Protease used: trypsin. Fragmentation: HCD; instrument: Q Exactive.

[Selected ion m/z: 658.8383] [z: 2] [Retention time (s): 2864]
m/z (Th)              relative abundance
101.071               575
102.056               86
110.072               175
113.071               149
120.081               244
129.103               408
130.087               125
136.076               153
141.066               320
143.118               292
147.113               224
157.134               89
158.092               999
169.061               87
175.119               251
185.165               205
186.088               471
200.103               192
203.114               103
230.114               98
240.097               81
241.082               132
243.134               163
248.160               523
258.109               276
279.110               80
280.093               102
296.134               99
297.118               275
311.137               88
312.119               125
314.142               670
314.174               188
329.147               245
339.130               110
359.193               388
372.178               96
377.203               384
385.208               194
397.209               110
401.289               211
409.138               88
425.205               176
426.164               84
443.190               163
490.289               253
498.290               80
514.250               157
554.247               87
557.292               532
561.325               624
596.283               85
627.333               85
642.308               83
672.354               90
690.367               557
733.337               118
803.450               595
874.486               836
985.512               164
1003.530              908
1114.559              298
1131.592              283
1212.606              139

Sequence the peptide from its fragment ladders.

Converting the precursor at m/z 658.8383 (2+) to neutral mass gives 1315.662 Da.

Take water plus a proton (19.018) as the start and read the y series from the C-terminus:
y1 147.113: +128.095 = K
y2 248.160: +101.047 = T
y3 377.203: +129.043 = E
y4 490.289: +113.086 = L/I
y5 561.325: +71.036 = A
y6 690.367: +129.042 = E
y7 803.450: +113.083 = L/I
y8 874.486: +71.036 = A
y9 1003.530: +129.044 = E
y10 1131.592: +128.062 = Q
From the final y ion to the whole peptide (MH+): 185.08 = possibly A + N, or G + Q (order not shown)

Beginning at a proton (1.007), read the b ions from the N-terminus:
b2 186.088: +185.081 = possibly A + N, or G + Q (order not shown)
b3 314.142: +128.054 = Q
b4 443.190: +129.048 = E

From these steps alone: <185.081>QEALEALETK. Each L may be isoleucine.

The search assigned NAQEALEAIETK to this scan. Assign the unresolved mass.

NA weighs 185.080, for the gap of 185.081.
Its calculated mass is 1315.662 Da, and the precursor gives 1315.662.

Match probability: 99%
Peaks accounted for: 147.113 [y1], 248.160 [y2], 377.203 [y3], 490.289 [y4], 561.325 [y5], 690.367 [y6], 803.450 [y7], 874.486 [y8], 1003.530 [y9], 1131.592 [y10], 186.088 [b2], 314.142 [b3], 443.190 [b4], 129.103 [y1-H2O], 130.087 [y1-NH3], 359.193 [y3-H2O], 672.354 [y6-H2O], 985.512 [y9-H2O], 1114.559 [y10-NH3], 557.292 [y10-H2O 2+], 169.061 [b2-NH3], 296.134 [b3-H2O], 297.118 [b3-NH3], 426.164 [b4-NH3], 158.092 [a2], 200.103 [int AQ], 230.114 [int QE-CO], 240.097 [int QE-H2O], 243.134 [int LE], 258.109 [int QE], 311.137 [int AQE-H2O], 314.174 [int EAL], 329.147 [int AQE], 385.208 [int ALEA], 101.071 [Q immonium], 102.056 [E immonium]